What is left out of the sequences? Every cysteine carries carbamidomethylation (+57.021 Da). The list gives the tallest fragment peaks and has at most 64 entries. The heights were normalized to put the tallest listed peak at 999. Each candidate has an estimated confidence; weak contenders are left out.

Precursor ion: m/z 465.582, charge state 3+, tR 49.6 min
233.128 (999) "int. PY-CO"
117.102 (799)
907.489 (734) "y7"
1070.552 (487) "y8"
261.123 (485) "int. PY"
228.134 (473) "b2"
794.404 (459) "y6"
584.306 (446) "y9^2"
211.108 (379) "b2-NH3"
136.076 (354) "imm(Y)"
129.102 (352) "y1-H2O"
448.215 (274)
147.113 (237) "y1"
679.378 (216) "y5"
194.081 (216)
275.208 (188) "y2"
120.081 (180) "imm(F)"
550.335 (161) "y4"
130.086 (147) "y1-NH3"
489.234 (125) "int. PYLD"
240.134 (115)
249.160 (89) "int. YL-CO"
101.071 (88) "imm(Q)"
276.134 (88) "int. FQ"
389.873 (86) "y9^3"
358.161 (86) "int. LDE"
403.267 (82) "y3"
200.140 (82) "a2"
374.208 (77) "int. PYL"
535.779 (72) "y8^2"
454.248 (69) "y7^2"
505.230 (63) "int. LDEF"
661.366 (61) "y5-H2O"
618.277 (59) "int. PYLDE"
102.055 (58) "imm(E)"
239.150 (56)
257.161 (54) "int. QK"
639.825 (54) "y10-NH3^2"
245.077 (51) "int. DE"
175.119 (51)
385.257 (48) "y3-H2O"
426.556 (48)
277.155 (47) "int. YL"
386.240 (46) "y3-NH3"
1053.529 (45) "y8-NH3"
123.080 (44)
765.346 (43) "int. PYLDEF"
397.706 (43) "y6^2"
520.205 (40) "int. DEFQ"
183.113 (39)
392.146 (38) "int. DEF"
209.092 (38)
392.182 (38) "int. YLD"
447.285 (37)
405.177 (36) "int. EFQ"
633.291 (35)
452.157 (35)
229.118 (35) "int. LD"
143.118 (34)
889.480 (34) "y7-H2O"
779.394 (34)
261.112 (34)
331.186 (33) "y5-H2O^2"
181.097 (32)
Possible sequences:
- VQPYLDEFQKK: confident
Molecular formula: C65H99N15O19
Calculated monoisotopic mass: 1393.7242 Da
Intensity explained: 81%
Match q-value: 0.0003
Measured neutral mass: 1393.724 Da

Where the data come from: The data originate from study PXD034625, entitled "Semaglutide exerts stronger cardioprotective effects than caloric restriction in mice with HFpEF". Sample origin: Mus musculus. The sample: material: blood plasma. Proteolytic enzyme: trypsin. The technique used to fragment the peptides was HCD.